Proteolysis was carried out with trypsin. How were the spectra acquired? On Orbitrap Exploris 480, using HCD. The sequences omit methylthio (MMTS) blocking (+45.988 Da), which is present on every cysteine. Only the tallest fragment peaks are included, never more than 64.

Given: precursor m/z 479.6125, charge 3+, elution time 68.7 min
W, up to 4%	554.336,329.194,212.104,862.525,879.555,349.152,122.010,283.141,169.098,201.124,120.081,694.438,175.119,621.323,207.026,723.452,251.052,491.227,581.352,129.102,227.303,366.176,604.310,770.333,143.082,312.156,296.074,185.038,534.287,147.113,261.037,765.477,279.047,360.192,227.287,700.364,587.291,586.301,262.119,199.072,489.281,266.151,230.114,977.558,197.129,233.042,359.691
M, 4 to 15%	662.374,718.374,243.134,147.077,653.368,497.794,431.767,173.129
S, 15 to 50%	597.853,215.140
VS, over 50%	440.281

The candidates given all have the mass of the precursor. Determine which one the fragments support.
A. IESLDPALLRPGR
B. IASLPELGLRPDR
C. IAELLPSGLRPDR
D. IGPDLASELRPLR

Best fit: A
Matched ions (b and y): 9 for A, 2 for B, 2 for C and 2 for D.

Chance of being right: 99%
Fragment assignments: 169.098 [int PA] | 173.129 [int SL-CO] | 175.119 [y1] | 201.124 [int SL] | 215.140 [a2] | 243.134 [b2] | 312.156 [b3-H2O] | 329.194 [y3] | 431.767 [y8-NH3^2] | 440.281 [y8^2] | 489.281 [y9-NH3^2] | 497.794 [y9^2] | 554.336 [y10^2] | 581.352 [y5-NH3] | 597.853 [y11^2] | 653.368 [y12-H2O^2] | 662.374 [y12^2] | 694.438 [y6-NH3] | 765.477 [y7-NH3] | 862.525 [y8-NH3] | 879.555 [y8] | 977.558 [y9-NH3]